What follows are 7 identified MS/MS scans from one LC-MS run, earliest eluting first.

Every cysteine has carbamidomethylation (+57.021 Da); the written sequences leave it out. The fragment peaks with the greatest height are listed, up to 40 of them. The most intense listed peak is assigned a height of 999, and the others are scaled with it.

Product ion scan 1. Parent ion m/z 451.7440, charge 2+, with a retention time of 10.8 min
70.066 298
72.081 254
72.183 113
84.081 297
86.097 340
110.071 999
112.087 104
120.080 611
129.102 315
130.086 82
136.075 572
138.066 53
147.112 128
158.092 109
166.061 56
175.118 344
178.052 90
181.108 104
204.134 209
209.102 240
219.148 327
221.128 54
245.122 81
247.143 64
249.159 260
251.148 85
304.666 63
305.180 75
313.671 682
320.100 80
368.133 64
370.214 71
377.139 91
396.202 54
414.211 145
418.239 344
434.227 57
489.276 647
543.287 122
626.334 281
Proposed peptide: YLHAGVSR
Match confidence: 99%
Not ruled out: none found
Matched intensity: 64%; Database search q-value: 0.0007; Protein: 1-(5-phosphoribosyl)-5-[(5-phosphoribosylamino)methylideneamino] imidazole-4-carboxamide isomerase (hisA, A0A0K2G9K1); Location: 92-99; Protein's organism: Nitrospira moscoviensis
Peak annotations:
70.066 298 ?
72.081 254 immonium V
72.183 113 ?
84.081 297 ?
86.097 340 immonium L/I
110.071 999 immonium H
112.087 104 immonium R-NH3
120.080 611 ?
129.102 315 ?
130.086 82 ?
136.075 572 immonium Y
138.066 53 ?
147.112 128 ?
158.092 109 y1-NH3
166.061 56 ?
175.118 344 y1
178.052 90 ?
181.108 104 int(HA-CO)
204.134 209 ?
209.102 240 int(HA)
219.148 327 ?
221.128 54 ?
245.122 81 y2-NH3
247.143 64 ?
249.159 260 a2
251.148 85 int(LH)
304.666 63 y6-H2O++
305.180 75 ?
313.671 682 y6++
320.100 80 ?
368.133 64 ?
370.214 71 y7++
377.139 91 ?
396.202 54 b3-H2O
414.211 145 b3
418.239 344 y4
434.227 57 ?
489.276 647 y5
543.287 122 ?
626.334 281 y6

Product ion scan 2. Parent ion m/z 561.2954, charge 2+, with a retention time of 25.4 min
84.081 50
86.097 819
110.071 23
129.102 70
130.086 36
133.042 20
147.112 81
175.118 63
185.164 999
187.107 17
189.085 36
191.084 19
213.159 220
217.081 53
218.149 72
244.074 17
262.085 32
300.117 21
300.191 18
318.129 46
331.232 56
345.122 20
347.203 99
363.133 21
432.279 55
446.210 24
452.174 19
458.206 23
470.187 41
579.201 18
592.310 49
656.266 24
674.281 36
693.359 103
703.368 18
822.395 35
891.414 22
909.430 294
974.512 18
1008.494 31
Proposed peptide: LVSETCTLAK
Match confidence: 99%
Not ruled out: none found
Matched intensity: 89%; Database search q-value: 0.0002; Protein: Peptidase U62 (pmbA, A0A0K2GA68); Location: 92-101; Protein's organism: Nitrospira moscoviensis
Peak annotations:
84.081 50 immonium K-NH3
86.097 819 immonium L/I
110.071 23 ?
129.102 70 y1-H2O
130.086 36 y1-NH3
133.042 20 immonium C(cam)
147.112 81 y1
175.118 63 ?
185.164 999 a2
187.107 17 int(VS)
189.085 36 int(SE-CO)
191.084 19 ?
213.159 220 b2
217.081 53 int(SE)
218.149 72 y2
244.074 17 int(TC-H2O)
262.085 32 int(TC)
300.117 21 int(SET-H2O)
300.191 18 b3
318.129 46 int(SET)
331.232 56 y3
345.122 20 int(TCT-H2O)
347.203 99 ?
363.133 21 int(TCT)
432.279 55 y4
446.210 24 y8-H2O++
452.174 19 ?
458.206 23 ?
470.187 41 ?
579.201 18 ?
592.310 49 y5
656.266 24 ?
674.281 36 ?
693.359 103 y6
703.368 18 ?
822.395 35 y7
891.414 22 y8-H2O
909.430 294 y8
974.512 18 ?
1008.494 31 y9

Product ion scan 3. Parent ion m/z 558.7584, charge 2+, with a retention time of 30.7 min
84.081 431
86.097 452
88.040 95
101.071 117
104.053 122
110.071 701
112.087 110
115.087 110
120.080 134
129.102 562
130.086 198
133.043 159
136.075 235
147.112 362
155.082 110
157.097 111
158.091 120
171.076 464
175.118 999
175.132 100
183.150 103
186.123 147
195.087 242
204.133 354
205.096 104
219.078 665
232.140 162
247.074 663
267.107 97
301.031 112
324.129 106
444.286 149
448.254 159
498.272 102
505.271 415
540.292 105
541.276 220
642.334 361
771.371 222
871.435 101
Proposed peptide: DMVEHGPFGK
Match confidence: 99%
Not ruled out: none found
Matched intensity: 61%; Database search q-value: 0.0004; Protein: 2-oxoacid:ferredoxin oxidoreductase, beta subunit (forB, A0A0K2G8D4); Location: 22-31; Protein's organism: Nitrospira moscoviensis
Peak annotations:
84.081 431 immonium K-NH3
86.097 452 ?
88.040 95 a1
101.071 117 ?
104.053 122 immonium M
110.071 701 immonium H
112.087 110 ?
115.087 110 ?
120.080 134 immonium F
129.102 562 y1-H2O
130.086 198 y1-NH3
133.043 159 ?
136.075 235 ?
147.112 362 y1
155.082 110 int(GP)
157.097 111 ?
158.091 120 ?
171.076 464 ?
175.118 999 ?
175.132 100 ?
183.150 103 ?
186.123 147 y2-H2O
195.087 242 int(HG)
204.133 354 y2
205.096 104 int(FG)
219.078 665 a2
232.140 162 ?
247.074 663 b2
267.107 97 int(EH)
301.031 112 ?
324.129 106 int(EHG)
444.286 149 ?
448.254 159 y4
498.272 102 ?
505.271 415 y5
540.292 105 ?
541.276 220 ?
642.334 361 y6
771.371 222 y7
871.435 101 ?

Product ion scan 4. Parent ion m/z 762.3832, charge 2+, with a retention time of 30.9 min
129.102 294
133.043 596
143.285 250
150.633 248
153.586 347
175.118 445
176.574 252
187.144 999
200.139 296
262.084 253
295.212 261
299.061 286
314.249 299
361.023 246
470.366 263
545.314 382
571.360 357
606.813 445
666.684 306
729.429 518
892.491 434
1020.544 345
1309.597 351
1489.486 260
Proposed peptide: TLCEQYALGQGKR
Match confidence: 90%
Not ruled out: none found
Matched intensity: 47%; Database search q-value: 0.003; Protein: Uncharacterized protein (NITMOv2_4505, A0A0K2GJ28); Location: 184-196; Protein's organism: Nitrospira moscoviensis
Peak annotations:
129.102 294 ?
133.043 596 immonium C(cam)
143.285 250 ?
150.633 248 ?
153.586 347 ?
175.118 445 y1
176.574 252 ?
187.144 999 a2
200.139 296 ?
262.084 253 ?
295.212 261 ?
299.061 286 ?
314.249 299 ?
361.023 246 ?
470.366 263 ?
545.314 382 y5
571.360 357 ?
606.813 445 ?
666.684 306 ?
729.429 518 y7
892.491 434 y8
1020.544 345 y9
1309.597 351 y11
1489.486 260 ?

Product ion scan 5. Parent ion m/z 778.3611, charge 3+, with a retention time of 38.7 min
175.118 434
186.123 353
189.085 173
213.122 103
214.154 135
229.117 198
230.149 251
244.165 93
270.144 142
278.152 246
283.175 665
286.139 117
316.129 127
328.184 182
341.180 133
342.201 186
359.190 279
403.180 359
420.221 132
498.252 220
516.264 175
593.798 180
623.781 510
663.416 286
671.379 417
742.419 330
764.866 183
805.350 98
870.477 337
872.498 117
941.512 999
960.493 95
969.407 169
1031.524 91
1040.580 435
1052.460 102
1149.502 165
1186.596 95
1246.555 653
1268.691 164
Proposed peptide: TKEWMEPGKPPAESEGTAEMK
Match confidence: 90%
Not ruled out: none found
Matched intensity: 37%; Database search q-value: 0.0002; Protein: DUF1579 domain-containing protein (NITMOv2_0449, A0A0K2G7H0); Location: 64-84; Protein's organism: Nitrospira moscoviensis
Peak annotations:
175.118 434 ?
186.123 353 ?
189.085 173 ?
213.122 103 b2-NH3
214.154 135 ?
229.117 198 ?
230.149 251 b2
244.165 93 ?
270.144 142 ?
278.152 246 y2
283.175 665 int(PGK)
286.139 117 ?
316.129 127 ?
328.184 182 ?
341.180 133 b3-H2O
342.201 186 ?
359.190 279 b3
403.180 359 b6++
420.221 132 ?
498.252 220 ?
516.264 175 ?
593.798 180 ?
623.781 510 y12++
663.416 286 ?
671.379 417 ?
742.419 330 ?
764.866 183 y15++
805.350 98 b6
870.477 337 ?
872.498 117 ?
941.512 999 ?
960.493 95 ?
969.407 169 ?
1031.524 91 ?
1040.580 435 ?
1052.460 102 y10
1149.502 165 y11
1186.596 95 ?
1246.555 653 y12
1268.691 164 ?

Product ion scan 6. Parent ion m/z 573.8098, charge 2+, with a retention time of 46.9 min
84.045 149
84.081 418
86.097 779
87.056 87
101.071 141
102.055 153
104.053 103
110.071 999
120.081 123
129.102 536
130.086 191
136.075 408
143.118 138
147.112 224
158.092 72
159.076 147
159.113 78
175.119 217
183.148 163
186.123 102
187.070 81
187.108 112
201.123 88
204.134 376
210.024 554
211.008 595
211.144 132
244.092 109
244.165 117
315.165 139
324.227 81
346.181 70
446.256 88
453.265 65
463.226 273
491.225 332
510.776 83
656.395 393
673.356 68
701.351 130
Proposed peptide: [-17.0265]-QELHPLLEGK
Match confidence: 90%
Not ruled out: none found
Matched intensity: 67%; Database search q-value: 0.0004; Protein: Putative polysaccharide biosynthesis protein EpsC (epsC, A0A0K2GFY8); Location: 291-300; Protein's organism: Nitrospira moscoviensis
Peak annotations:
84.045 149 a1
84.081 418 immonium K-NH3
86.097 779 immonium L/I
87.056 87 ?
101.071 141 immonium Q
102.055 153 immonium E
104.053 103 ?
110.071 999 immonium H
120.081 123 ?
129.102 536 y1-H2O
130.086 191 y1-NH3
136.075 408 ?
143.118 138 ?
147.112 224 y1
158.092 72 ?
159.076 147 int(EG-CO)
159.113 78 ?
175.119 217 ?
183.148 163 int(PL-CO)
186.123 102 y2-H2O
187.070 81 int(EG)
187.108 112 y2-NH3
201.123 88 ?
204.134 376 y2
210.024 554 ?
211.008 595 ?
211.144 132 int(PL)
244.092 109 ?
244.165 117 ?
315.165 139 y3-H2O
324.227 81 int(PLL)
346.181 70 ?
446.256 88 y4
453.265 65 ?
463.226 273 a4
491.225 332 b4
510.776 83 ?
656.395 393 y6
673.356 68 ?
701.351 130 b6

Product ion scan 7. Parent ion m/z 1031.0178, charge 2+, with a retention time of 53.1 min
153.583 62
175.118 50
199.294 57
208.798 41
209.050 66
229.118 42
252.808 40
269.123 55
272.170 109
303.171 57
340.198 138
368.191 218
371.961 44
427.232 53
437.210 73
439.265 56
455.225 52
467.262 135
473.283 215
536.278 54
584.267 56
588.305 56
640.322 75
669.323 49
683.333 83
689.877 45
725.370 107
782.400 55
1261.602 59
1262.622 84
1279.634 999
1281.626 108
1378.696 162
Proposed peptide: IDSPGGGVVPSQEIHDAVQR
Match confidence: 90%
Not ruled out: none found
Matched intensity: 69%; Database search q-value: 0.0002; Protein: Putative Peptidase S49, signal peptide peptidase SppA (NITMOv2_0360, A0A0K2G741); Location: 84-103; Protein's organism: Nitrospira moscoviensis
Peak annotations:
153.583 62 ?
175.118 50 y1
199.294 57 ?
208.798 41 ?
209.050 66 ?
229.118 42 b2
252.808 40 ?
269.123 55 int(PGGG)
272.170 109 ?
303.171 57 ?
340.198 138 ?
368.191 218 int(PGGGV)
371.961 44 ?
427.232 53 ?
437.210 73 int(IHDA)
439.265 56 ?
455.225 52 ?
467.262 135 int(PGGGVV)
473.283 215 y4
536.278 54 ?
584.267 56 b7
588.305 56 y5
640.322 75 y11++
669.323 49 ?
683.333 83 b8
689.877 45 ?
725.370 107 y6
782.400 55 b9
1261.602 59 ?
1262.622 84 y11-NH3
1279.634 999 y11
1281.626 108 ?
1378.696 162 y12

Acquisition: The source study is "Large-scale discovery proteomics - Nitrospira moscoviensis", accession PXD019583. Taxonomy: Nitrospira moscoviensis. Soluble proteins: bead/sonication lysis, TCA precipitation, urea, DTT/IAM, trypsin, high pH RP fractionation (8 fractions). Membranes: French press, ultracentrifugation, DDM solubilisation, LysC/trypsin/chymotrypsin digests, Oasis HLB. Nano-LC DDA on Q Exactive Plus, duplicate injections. Conditions of this sample: run type: fraction series; strain: M-1; genome: NZ_CP011801.1; material: cells; medium: NOB mineral salts medium with nitrite; setting: membrane bioreactor, steady state; extract: soluble protein fraction, high pH reversed-phase fractionated; fraction: high pH fraction 3. Proteins were subjected to digestion with trypsin.